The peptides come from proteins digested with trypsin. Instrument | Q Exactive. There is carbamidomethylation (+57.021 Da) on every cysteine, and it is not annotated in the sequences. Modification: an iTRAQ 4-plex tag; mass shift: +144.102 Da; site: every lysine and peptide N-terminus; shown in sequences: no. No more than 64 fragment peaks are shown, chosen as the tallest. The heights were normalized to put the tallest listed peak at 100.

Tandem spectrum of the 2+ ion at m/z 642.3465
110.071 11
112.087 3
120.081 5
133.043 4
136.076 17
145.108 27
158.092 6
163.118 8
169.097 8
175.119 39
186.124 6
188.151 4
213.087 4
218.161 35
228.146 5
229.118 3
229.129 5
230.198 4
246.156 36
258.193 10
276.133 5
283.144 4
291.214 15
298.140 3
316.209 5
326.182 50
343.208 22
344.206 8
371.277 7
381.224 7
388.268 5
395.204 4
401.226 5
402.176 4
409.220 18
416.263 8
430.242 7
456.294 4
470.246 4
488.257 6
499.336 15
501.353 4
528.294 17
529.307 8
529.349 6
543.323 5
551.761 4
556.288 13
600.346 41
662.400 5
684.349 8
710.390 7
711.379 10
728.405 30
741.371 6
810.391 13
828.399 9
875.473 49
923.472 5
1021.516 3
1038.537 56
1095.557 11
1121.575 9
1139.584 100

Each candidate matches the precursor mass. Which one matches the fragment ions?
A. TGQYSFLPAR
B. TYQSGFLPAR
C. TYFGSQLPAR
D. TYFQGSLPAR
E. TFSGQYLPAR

D
For the b and y ions, the match counts are 6 for A, 8 for B, 10 for C, 14 for D and 6 for E.

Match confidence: 99%
What each peak is: 175.119 y1; 343.208 y3; 456.294 y4; 543.323 y5; 600.346 y6; 728.405 y7; 875.473 y8; 246.156 b1; 409.220 b2; 556.288 b3; 684.349 b4; 741.371 b5; 828.399 b6; 1038.537 b8; 158.092 y1-NH3; 228.146 y2-H2O; 229.129 y2-NH3; 326.182 y3-NH3; 710.390 y7-H2O; 711.379 y7-NH3; 810.391 b6-H2O; 923.472 b7-H2O; 1021.516 b8-NH3; 218.161 a1; 381.224 a2; 528.294 a3; 169.097 int(PA); 276.133 int(FQ); 112.087 imm(R-NH3); 120.081 imm(F); 136.076 imm(Y); 145.108 tag ion